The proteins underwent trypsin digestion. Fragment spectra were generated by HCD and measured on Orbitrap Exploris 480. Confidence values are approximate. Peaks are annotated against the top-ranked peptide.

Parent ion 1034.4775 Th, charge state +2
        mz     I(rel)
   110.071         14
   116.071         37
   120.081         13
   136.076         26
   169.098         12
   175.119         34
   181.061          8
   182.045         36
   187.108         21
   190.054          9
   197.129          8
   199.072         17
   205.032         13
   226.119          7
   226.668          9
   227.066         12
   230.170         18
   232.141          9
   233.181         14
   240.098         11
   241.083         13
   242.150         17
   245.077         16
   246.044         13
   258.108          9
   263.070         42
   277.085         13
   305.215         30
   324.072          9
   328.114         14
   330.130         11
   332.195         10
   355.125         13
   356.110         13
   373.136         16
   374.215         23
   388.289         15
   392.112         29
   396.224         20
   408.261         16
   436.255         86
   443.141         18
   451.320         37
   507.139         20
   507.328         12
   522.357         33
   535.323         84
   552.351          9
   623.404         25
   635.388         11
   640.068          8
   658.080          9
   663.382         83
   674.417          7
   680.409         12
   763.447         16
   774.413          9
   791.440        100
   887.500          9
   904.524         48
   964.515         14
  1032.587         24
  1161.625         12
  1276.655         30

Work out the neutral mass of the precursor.
2066.940 Da, the result of (m/z minus 1.00728) times 2.

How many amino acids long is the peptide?
Its length is 15 residues.

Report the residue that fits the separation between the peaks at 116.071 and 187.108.
The gap is 71.037, which matches alanine (A), residue mass 71.037.

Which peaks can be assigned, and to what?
{"116.071": "y(1)", "187.108": "y(2)", "436.255": "b(1)", "535.323": "b(2)", "663.382": "b(3)", "791.440": "b(4)", "904.524": "b(5)", "1032.587": "b(6)", "1161.625": "b(7)", "1276.655": "b(8)", "169.098": "y(2)-H2O", "774.413": "b(4)-NH3", "887.500": "b(5)-NH3", "408.261": "a(1)", "507.328": "a(2)", "635.388": "a(3)", "763.447": "a(4)", "227.066": "internal ED-H2O", "240.098": "internal QE-H2O", "242.150": "internal QL", "245.077": "internal ED", "258.108": "internal QE", "263.070": "internal DM(+15.99)", "277.085": "internal M(+15.99)E", "330.130": "internal DVD", "355.125": "internal QED-H2O", "373.136": "internal QED", "392.112": "internal DM(+15.99)E", "507.139": "internal DM(+15.99)ED", "305.215": "intact tag"}

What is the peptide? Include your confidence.
(+304.21)-MVQQLQEDVDM(+15.99)EDAP [99%]

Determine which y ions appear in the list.
y1 and y2.